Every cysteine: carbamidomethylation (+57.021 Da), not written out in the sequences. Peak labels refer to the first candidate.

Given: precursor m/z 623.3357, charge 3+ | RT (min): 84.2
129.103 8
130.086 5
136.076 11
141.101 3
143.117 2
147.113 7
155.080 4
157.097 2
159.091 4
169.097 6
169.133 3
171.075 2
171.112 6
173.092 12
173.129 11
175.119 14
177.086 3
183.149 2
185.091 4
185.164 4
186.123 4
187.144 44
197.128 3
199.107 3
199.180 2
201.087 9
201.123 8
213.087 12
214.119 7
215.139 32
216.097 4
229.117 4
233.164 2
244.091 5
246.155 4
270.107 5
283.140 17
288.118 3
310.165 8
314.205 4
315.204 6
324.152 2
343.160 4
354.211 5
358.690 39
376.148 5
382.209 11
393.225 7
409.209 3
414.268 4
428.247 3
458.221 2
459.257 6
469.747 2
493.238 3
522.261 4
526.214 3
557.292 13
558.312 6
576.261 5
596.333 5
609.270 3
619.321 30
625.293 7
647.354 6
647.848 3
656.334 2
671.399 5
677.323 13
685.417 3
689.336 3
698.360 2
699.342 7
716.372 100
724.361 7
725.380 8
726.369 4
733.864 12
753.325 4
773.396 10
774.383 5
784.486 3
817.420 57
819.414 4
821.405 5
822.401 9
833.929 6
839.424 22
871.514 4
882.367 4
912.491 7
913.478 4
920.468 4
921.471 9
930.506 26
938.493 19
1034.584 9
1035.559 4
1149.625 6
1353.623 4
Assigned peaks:
- 175.119: y1 +R
- 246.155: y2 +A
- 393.225: y3 +F
- 522.261: y4 +E
- 619.321: y5 +P
- 310.165: y5++
- 716.372: y6 +P
- 358.690: y6++
- 817.420: y7 +T
- 409.209: y7++
- 930.506: y8 +L
- 215.139: b2 +TL
- 314.205: b3 +V
- 428.247: b4 +N
- 557.292: b5 +E
- 725.380: b7 +PA
- 839.424: b8 +N
- 938.493: b9 +V
- 698.360: y6-H2O
- 699.342: y6-NH3
- 912.491: y8-H2O
- 913.478: y8-NH3
- 647.354: y12-H2O++
- 647.848: y12-NH3++
- 197.128: b2-H2O
- 821.405: b8-H2O
- 822.401: b8-NH3
- 920.468: b9-H2O
- 921.471: b9-NH3
- 187.144: a2
- 141.101: internal PA-CO
- 169.097: internal PA
- 171.112: internal TP-CO
- 186.123: internal VN-CO
- 199.107: internal TP
- 214.119: internal VN
- 216.097: internal NE-CO
- 244.091: internal NE
- 283.140: internal PAN
- 343.160: internal VNE
- 382.209: internal PANV
Putative peptide: TLVNEPANVLTPPEFAR
ID confidence: 0.99
Modifications: none
Molecular formula: C84H134N22O26
Intensity explained: 65%
Bonds covered: 14 of 16
Neutral mass: 1866.985 Da

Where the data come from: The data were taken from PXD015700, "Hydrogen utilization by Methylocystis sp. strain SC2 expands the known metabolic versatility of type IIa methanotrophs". The sample was taken from Methylocystis hydrogenophila. The study tests whether the type IIa methanotroph Methylocystis sp. strain SC2 can use hydrogen together with methane to raise biomass and protein yield. Cultures were grown at different CH4/O2 ratios with or without added H2, and their proteomes were compared by label-free proteomics. Recorded for this sample: strain: SC2; material: cells. Digestion enzyme: trypsin. Source instrument: Q Exactive.